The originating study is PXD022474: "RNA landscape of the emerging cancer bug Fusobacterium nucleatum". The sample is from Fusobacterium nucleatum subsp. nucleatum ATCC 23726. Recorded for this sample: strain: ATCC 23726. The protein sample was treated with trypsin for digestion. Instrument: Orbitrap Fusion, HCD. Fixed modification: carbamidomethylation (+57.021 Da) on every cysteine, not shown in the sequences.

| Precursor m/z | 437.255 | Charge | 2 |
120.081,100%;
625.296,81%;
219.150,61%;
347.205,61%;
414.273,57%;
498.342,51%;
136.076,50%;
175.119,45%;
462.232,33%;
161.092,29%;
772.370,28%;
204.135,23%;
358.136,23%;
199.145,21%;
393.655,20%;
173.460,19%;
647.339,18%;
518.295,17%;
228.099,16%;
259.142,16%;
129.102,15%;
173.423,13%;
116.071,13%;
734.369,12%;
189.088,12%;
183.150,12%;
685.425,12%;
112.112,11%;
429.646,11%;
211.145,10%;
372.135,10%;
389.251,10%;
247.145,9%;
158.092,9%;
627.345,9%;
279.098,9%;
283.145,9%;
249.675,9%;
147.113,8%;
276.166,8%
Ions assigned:
y1 +K	147.11
y2 +G	204.14
y4 +PI	414.27
y7 +GTL	685.43
b2 +TS	189.09
y1-H2O	129.10
b3-H2O	228.10
a2	161.09
Potential peptides:
#1 TSGTLPIGK - 0.98
Mods: none; Formula: C38H68N10O13; Bond coverage: 4 of 8; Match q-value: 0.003; Neutral mass: 872.495 Da; Stretches of unproven order: T1-S2, G3-L5, P6-I7